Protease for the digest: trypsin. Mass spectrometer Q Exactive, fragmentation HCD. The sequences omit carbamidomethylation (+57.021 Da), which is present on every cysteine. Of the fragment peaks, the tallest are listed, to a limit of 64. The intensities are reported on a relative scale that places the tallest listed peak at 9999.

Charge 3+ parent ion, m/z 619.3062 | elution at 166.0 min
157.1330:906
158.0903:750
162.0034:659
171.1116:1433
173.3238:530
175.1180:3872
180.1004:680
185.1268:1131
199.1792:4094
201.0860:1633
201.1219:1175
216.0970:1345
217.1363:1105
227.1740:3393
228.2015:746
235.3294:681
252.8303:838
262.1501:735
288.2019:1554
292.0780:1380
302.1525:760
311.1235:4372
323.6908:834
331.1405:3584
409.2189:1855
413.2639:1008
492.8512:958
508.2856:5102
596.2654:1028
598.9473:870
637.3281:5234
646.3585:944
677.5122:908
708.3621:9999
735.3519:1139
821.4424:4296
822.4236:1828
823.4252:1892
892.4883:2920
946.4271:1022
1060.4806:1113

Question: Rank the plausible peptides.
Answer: AVCMISNSTAIAEVFSR [very strong, 99%]

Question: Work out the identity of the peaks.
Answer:
y6	708.3621
y5	637.3281
y4	508.2856
y7	821.4424
y1	175.1180
b3	331.1405
y8	892.4883
y3	409.2189
int(AE)	201.0860
b2	171.1116
int(CM)	292.0780
int(IS)	201.1219
int(AI)	185.1268
int(AI-CO)	157.1330
y1-NH3	158.0903
y2	262.1501

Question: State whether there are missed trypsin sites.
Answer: Missed sites: 0.